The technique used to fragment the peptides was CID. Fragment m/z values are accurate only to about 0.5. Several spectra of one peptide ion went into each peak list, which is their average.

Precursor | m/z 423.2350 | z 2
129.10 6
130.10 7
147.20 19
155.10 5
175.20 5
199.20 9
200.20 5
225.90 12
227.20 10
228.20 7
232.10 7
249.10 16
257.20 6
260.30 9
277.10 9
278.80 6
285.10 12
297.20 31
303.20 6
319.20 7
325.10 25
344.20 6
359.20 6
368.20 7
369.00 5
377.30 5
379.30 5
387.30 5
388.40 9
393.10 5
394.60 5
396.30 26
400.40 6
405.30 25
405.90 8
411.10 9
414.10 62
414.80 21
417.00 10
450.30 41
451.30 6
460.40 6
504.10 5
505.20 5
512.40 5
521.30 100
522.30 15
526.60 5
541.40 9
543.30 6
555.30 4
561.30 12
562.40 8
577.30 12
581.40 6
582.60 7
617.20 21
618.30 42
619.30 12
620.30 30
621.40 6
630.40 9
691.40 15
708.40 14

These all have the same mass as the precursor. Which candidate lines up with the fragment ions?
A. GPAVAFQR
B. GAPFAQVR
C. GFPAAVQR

GPAVAFQR, labeled A.

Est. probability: 0.99
Peak labels:
155.10,b2
175.20,y1
225.90,b3
285.10,y2-H2O
303.20,y2
325.10,b4
396.30,b5
414.10,prec-H2O++
450.30,y3
451.30,y3 13C
521.30,y4
522.30,y4 13C
543.30,b6
620.30,y5
621.40,y5 13C
691.40,y6